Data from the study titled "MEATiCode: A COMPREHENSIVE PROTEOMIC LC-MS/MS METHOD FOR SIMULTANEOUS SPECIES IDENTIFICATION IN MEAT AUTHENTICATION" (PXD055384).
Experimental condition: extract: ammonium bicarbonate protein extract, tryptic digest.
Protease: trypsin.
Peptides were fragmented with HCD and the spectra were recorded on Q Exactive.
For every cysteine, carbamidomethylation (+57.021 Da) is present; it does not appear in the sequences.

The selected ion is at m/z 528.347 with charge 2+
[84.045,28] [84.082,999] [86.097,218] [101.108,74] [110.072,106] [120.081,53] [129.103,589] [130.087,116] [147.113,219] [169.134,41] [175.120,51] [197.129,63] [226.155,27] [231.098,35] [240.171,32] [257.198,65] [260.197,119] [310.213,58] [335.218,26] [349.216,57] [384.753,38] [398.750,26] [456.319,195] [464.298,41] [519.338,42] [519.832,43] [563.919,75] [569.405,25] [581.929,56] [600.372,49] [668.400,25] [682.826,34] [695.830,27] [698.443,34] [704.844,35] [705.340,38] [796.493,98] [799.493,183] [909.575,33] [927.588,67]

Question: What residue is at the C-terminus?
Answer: Residue: lysine (K).

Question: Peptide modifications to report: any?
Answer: No, none to report.

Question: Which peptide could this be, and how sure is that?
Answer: {"KKTEIPVIK": "confident, 99%"}

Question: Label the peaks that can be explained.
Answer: 84.045 -> Imm-E-H2O, 84.082 -> Imm-K-NH3, 86.097 -> Imm-L/I, 101.108 -> a1, 129.103 -> y1-H2O, 130.087 -> y1-NH3, 147.113 -> y1, 169.134 -> int(PV-CO), 197.129 -> int(PV), 231.098 -> int(TE), 240.171 -> b2-NH3, 257.198 -> b2, 260.197 -> y2, 310.213 -> int(IPV), 349.216 -> b6^2+, 398.750 -> b7^2+, 456.319 -> y4, 464.298 -> y8^2+, 519.338 -> prec-H2O^2+, 519.832 -> prec-NH3^2+, 569.405 -> y5, 600.372 -> b5, 698.443 -> y6, 796.493 -> b7, 799.493 -> y7, 909.575 -> b8, 927.588 -> y8